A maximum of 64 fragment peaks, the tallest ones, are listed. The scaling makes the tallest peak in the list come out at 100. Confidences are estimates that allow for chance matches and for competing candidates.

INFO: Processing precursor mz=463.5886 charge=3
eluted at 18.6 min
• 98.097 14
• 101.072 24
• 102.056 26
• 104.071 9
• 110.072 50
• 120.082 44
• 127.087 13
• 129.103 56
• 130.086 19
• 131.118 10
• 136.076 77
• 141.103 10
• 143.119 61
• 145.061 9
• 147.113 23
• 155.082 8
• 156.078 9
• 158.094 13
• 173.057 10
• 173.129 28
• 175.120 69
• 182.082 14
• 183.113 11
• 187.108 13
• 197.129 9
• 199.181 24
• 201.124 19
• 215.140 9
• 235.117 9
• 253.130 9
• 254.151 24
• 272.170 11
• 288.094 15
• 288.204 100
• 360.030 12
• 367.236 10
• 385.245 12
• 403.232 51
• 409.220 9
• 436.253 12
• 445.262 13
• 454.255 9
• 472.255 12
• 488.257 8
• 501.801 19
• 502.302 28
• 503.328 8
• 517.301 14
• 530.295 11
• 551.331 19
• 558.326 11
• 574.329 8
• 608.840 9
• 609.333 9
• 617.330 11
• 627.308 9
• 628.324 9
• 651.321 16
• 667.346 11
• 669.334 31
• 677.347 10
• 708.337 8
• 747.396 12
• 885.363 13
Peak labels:
175.120,y1
288.204,y2
517.301,y5
747.396,y7
445.262,y8++
501.801,y9++
551.331,y10++
608.840,y11++
173.057,b2
158.094,y1-NH3
436.253,y8-H2O++
145.061,a2
102.056,immonium E
Proposed peptide: DGDVIK(me)TEGATLR, 85%
Modified residues: methylation on K6 | Theoretical neutral mass: 1387.7307 Da | Precursor error: +9.5 ppm | Matched intensity: 26% | Bonds covered: 8 of 12 | From protein: Endoribonuclease LACTB2 (LACTB2, Q53H82) | Location: 126-138 | Taxon: Homo sapiens | Residues whose order the peaks leave open: D1-G2, T7-E8, G9-T11

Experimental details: The material is from Homo sapiens. Pediatric focal segmental glomerulosclerosis patients were compared by steroid response to find proteins and pathways linked to steroid resistance. Formalin-fixed paraffin-embedded renal biopsies from steroid-sensitive and steroid-resistant patients were profiled by label-free LC-MS/MS proteomics. Sample conditions: material: kidney biopsy, formalin-fixed paraffin-embedded; clinical group: focal segmental glomerulosclerosis (children). Proteins were cut into peptides with trypsin. Acquisition details: instrument Q Exactive HF, fragmentation HCD.